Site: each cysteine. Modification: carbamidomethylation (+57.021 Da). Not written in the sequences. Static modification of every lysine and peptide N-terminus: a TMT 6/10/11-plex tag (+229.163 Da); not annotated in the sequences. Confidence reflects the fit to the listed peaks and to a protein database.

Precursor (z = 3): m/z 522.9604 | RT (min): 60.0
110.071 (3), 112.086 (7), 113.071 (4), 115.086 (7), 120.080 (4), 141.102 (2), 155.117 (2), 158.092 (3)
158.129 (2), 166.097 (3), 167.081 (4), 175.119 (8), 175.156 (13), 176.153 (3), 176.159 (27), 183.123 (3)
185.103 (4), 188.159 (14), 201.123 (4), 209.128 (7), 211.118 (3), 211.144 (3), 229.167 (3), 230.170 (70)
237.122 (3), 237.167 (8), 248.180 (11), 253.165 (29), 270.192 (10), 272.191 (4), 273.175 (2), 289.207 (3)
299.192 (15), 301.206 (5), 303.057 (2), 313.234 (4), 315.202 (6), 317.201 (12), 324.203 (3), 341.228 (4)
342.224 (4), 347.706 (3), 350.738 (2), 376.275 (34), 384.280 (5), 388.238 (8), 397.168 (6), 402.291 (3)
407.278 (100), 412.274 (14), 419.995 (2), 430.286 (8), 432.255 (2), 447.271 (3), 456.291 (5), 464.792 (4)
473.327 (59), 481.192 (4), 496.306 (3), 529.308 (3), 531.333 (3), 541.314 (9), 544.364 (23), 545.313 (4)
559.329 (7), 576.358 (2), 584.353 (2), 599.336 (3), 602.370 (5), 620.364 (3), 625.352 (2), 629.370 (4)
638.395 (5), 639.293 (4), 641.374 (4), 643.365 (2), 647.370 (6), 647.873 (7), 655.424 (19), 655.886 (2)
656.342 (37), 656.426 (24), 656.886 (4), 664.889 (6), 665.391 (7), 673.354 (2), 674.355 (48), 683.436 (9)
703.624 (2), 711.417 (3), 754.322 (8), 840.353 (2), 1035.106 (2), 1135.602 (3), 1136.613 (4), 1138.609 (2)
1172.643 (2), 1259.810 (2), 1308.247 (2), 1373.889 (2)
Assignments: y(1) 376.275, y(2) 473.327, y(2)++ 237.167, y(3) 544.364, y(4)++ 350.738, y(5)++ 407.278, y(6)++ 464.792, y(7)++ 529.308, b(1) 397.168, b(3) 639.293, b(4) 754.322, y(4)-NH3 683.436, y(4)-NH3++ 342.224, b(2)-H3PO4 412.274, b(3)-H3PO4 541.314, b(4)-H3PO4 656.342, internal LRA 341.228, imm(R-NH3) 112.086, tag ion 230.170
Sequence: S[+79.9663]LEDLRAPK
Est. probability: 99%
Modifications: phosphorylation on S1
Elemental formula: C60[13C]8H118N15[15N]2O22P
Calculated mass: 1565.8584 Da
Error: +0.6 ppm
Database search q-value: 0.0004
Protein match: DENN domain-containing protein 1A (DENND1A, Q8TEH3)
Position in protein: 592-600
Organism: Homo sapiens
Measured neutral mass: 1565.859 Da
Residues the ladder does not order: none

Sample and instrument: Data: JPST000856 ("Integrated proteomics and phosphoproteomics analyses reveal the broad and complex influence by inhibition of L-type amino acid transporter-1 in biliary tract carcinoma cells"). Sample from Homo sapiens. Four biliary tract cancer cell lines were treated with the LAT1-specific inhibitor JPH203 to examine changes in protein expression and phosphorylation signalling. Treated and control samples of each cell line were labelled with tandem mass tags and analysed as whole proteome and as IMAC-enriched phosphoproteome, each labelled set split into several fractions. Experimental condition: strain: KKU-213; material: biliary tract cancer cells; extract: IMAC phosphopeptide enrichment. Protease used: trypsin. Data were collected on Q Exactive.